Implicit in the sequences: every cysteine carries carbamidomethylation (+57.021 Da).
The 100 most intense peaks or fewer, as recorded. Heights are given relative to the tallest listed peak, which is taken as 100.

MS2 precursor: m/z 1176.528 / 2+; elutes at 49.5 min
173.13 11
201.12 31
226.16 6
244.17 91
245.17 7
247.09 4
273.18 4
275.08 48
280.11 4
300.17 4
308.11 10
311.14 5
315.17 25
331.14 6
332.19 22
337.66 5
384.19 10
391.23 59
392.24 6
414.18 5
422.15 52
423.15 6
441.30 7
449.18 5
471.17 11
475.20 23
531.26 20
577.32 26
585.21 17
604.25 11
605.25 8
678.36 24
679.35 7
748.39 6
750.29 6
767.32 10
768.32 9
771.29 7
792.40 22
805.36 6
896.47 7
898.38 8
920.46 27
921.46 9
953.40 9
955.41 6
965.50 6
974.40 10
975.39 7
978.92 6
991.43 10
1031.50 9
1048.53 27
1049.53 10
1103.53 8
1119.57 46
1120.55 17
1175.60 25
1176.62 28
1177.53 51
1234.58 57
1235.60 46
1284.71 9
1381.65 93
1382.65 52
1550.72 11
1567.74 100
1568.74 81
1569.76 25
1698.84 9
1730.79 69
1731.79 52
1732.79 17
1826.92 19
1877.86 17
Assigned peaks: y12 1567.74, y11 1381.65, y2 244.17, y12 iso1 1568.74, y13 1730.79, y3 391.23, y10 1234.58, y11 iso1 1382.65, y13 iso1 1731.79, internal-NCF 422.15, internal-NC 275.08, y9 1119.57, b2 201.12, y7 920.46, y8 1048.53, y4 577.32, y12 iso2 1569.76, b3 315.17, y5 678.36, b4 475.20, y6 792.40, y13 iso2 1732.79, y14 1877.86, internal-CFY 471.17, a2 173.13, b5-18 604.25, y12-17 1550.72, b6-18 767.32, internal-CF 308.11, y8 iso1 1049.53, b6-18 iso1 768.32, y8-17 1031.50, y7 iso1 921.46, b7-18 953.40, b5-17 605.25, y2 iso1 245.17, y2-18 226.16, y3 iso1 392.24, internal-NCF iso1 423.15, internal-WFD 449.18, internal-FY 311.14, internal-CF-28 280.11, internal-NC-28 247.09
Possible sequences:
* TVNCFYWFDAQQNTWFPK (confidence 0.99)
Mods: only the fixed ones | Formula: C112H146N26O29S | Intensity explained: 75% | Backbone bonds with an ion: 15 of 17 | Observed mass: 2351.041 Da

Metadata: The biological material was derived from Homo sapiens. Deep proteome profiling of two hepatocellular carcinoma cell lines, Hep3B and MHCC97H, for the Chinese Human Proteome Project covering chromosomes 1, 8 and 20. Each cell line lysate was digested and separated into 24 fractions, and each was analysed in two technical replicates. Sample conditions: run type: fraction series; strain: Hep3B; material: cells; health: hepatocellular carcinoma; method: Q Exactive, data-dependent LC-MS/MS; fraction: fraction 17. The fragmentation method was HCD.